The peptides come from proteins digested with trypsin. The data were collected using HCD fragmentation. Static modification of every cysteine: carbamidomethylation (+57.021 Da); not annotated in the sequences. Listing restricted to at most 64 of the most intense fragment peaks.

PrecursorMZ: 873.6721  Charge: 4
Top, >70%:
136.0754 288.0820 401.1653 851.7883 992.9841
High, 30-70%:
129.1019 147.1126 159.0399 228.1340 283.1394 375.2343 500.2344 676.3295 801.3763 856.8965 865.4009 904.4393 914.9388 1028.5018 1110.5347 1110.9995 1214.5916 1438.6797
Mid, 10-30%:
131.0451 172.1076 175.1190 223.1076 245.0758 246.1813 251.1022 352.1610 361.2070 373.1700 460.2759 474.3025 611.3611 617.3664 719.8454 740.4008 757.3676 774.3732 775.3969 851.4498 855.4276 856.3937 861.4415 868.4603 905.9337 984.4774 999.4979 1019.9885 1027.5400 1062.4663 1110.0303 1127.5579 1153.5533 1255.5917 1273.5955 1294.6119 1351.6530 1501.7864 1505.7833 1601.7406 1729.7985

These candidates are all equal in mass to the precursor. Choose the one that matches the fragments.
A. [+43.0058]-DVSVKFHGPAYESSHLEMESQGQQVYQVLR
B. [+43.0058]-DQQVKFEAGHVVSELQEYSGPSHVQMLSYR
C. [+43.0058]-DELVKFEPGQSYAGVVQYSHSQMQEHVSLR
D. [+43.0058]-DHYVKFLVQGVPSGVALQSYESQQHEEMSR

C; [+43.0058]-DELVKFEPGQSYAGVVQYSHSQMQEHVSLR.

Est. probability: 99%
Fragment annotation: 131.0451 a1; 136.0754 Imm-Y; 159.0399 b1; 175.1190 y1; 223.1076 internal SY-CO; 228.1340 internal VQ; 251.1022 internal SY; 283.1394 internal PGQ; 288.0820 b2; 373.1700 a3; 375.2343 y3; 401.1653 b3; 474.3025 y4; 500.2344 b4; 611.3611 y5; 676.3295 y11 2+; 719.8454 y12 2+; 740.4008 y6; 775.3969 b6; 801.3763 y13 2+; 856.3937 y14-H2O 2+; 856.8965 y14-NH3 2+; 865.4009 y14 2+; 868.4603 y7; 904.4393 b7; 905.9337 y15-H2O 2+; 914.9388 y15 2+; 992.9841 y17 2+; 999.4979 y8; 1019.9885 y18-NH3 2+; 1028.5018 y18 2+; 1110.0303 y19 2+; 1110.5347 y9-NH3; 1127.5579 y9; 1153.5533 y20 2+; 1214.5916 y10; 1255.5917 b11-H2O; 1273.5955 b11; 1294.6119 y23 2+; 1351.6530 y11; 1438.6797 y12; 1601.7406 y13; 1729.7985 y14